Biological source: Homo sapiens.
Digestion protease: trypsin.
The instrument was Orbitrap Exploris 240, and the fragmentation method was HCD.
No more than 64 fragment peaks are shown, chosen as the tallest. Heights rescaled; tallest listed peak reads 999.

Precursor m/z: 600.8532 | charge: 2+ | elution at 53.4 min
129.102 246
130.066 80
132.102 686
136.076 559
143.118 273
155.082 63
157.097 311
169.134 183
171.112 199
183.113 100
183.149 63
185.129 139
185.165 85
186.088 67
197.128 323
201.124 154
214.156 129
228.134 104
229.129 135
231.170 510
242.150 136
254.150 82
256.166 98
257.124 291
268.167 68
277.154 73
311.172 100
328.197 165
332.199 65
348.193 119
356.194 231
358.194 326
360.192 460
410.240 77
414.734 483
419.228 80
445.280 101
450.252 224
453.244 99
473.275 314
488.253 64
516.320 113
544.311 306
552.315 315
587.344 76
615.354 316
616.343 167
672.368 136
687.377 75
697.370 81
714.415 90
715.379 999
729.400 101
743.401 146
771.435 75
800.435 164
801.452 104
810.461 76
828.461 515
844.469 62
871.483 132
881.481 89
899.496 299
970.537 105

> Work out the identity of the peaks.
132.102: y1 +L | 231.170: y2 +V | 157.097: b2 +VG | 228.134: b3 +A | 356.194: b5 +GA | 453.244: b6 +P | 552.315: b7 +V | 715.379: b8 +Y | 828.461: b9 +L | 899.496: b10 +A | 970.537: b11 +A | 697.370: b8-H2O | 881.481: b10-H2O | 129.102: a2 | 328.197: a5 | 143.118: int AV-CO | 169.134: int PV-CO | 171.112: int AV | 185.129: int LA | 186.088: int GAG | 197.128: int PV | 242.150: int AAV | 256.166: int LAA | 257.124: int GAGA | 268.167: int APV | 277.154: int YL | 348.193: int YLA | 360.192: int PVY | 419.228: int YLAA | 473.275: int PVYL | 544.311: int PVYLA | 615.354: int PVYLAA | 136.076: imm Y

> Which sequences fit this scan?
1) VGAGAPVYLAAVL (0.99)

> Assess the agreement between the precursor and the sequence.
The calculated m/z equals 600.8530; accordingly, the error equals +0.4 ppm.

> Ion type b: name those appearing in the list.
b2, b3, b5, b6, b7, b8, b9, b10 and b11.

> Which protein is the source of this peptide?
Histone H2A type 1-B/E (H2AC4, P04908), residues 44 to 56 (other genes whose proteins hold it: 9).

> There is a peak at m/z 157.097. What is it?
Peak at m/z 157.097, assigned b2: the first 2 residues (VG), charge 1+.